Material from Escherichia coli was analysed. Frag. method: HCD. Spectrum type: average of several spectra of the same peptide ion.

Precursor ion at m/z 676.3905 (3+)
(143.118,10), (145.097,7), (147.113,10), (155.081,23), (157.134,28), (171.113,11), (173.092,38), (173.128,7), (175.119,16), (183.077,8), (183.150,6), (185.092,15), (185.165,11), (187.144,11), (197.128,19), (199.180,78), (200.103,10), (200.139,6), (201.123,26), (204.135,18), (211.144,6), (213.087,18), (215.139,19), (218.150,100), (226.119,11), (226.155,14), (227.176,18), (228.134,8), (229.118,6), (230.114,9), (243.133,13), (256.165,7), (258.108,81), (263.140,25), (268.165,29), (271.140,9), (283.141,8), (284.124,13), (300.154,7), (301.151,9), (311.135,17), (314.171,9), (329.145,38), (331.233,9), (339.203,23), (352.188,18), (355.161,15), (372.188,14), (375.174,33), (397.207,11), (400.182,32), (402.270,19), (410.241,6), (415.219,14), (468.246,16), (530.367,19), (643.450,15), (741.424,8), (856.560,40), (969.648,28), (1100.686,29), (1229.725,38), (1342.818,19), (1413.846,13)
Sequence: GAEAALTALEMINVLKAIKA
P(correct): 99%
Calculated mass: 2026.1496 Da
Explained intensity: 58%
Protein match: 6,7-dimethyl-8-ribityllumazine synthase (ribE, P61714)
Protein's organism: Escherichia coli
Order not shown by the fragments: G1-E3, L6-T7, N13-V14, K19-A20
Fragment matches: int TA-CO 145.097, int TA-H2O 155.081, int TA 173.092, int LT-CO 187.144, int LT-H2O 197.128, y2-H2O 200.139, y2-NH3 201.123, int LT 215.139, y2 218.150, int IN 228.134, a3 230.114, int LE 243.133, int AAL 256.165, b3 258.108, a4 301.151, b4-H2O 311.135, int ALE 314.171, b4 329.145, y3 331.233, a5 372.188, b5 400.182, y4 402.270, int TALE 415.219, y5 530.367, y6 643.450, y8 856.560, y9 969.648, y10 1100.686, y11 1229.725, y12 1342.818, y13 1413.846